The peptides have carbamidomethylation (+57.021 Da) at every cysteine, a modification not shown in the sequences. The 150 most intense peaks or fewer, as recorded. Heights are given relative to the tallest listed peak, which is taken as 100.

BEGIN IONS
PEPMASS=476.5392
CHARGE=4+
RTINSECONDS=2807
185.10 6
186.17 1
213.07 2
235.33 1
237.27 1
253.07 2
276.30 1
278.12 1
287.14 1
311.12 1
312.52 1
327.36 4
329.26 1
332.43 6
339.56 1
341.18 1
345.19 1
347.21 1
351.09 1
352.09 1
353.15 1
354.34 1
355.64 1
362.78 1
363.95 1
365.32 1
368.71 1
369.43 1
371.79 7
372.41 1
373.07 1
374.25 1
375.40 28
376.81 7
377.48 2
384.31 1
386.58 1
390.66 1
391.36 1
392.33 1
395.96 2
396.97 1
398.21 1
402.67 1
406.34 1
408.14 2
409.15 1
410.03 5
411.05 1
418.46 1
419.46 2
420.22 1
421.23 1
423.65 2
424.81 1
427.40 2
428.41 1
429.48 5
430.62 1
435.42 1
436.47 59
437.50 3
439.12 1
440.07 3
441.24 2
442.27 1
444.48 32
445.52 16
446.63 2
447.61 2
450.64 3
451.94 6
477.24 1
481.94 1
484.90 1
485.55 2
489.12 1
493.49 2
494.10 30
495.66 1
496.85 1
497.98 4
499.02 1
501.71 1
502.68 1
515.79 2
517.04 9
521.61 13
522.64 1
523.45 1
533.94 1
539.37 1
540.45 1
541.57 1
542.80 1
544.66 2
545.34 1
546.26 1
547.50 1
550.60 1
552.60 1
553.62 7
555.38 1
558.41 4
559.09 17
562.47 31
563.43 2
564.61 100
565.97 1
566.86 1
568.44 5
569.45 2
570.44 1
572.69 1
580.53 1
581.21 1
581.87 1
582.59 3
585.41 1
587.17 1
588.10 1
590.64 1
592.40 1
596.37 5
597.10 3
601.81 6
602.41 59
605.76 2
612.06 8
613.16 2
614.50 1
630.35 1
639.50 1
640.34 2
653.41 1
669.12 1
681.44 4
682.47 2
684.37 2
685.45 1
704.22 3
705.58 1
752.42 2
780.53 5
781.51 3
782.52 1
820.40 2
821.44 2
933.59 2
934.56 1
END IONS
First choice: VLKRALVHDGLARGIRE (confidence 0.99)
Mods: none; Elemental formula: C83H147N29O22; Calculated monoisotopic mass: 1902.1275 Da; Bond coverage: 7 of 16; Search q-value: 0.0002; Measured neutral mass: 1902.128 Da
Ions assigned:
ion	m/z
y8++	436.47
y9++	494.10
y10++	562.47
y10+++	375.40
y11++	612.06
y14+++	521.61
y15+++	564.61
b5	568.44
b6	681.44
b7	780.53
b9++	517.04
a2	185.10
b5 M+1	569.45
b6 M+1	682.47
b7 M+1	781.51

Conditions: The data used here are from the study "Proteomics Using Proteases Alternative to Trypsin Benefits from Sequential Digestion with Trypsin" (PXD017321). Sample organism: Schizosaccharomyces pombe OY26. Recorded for this sample: strain: oy26; material: whole cell lysate; extract: in-gel digest with GluC. Enzyme used for proteolysis: Glu-C. These are CID spectra acquired on LTQ Orbitrap Elite. Low-resolution MS/MS; allow 0.5 m/z on fragment masses.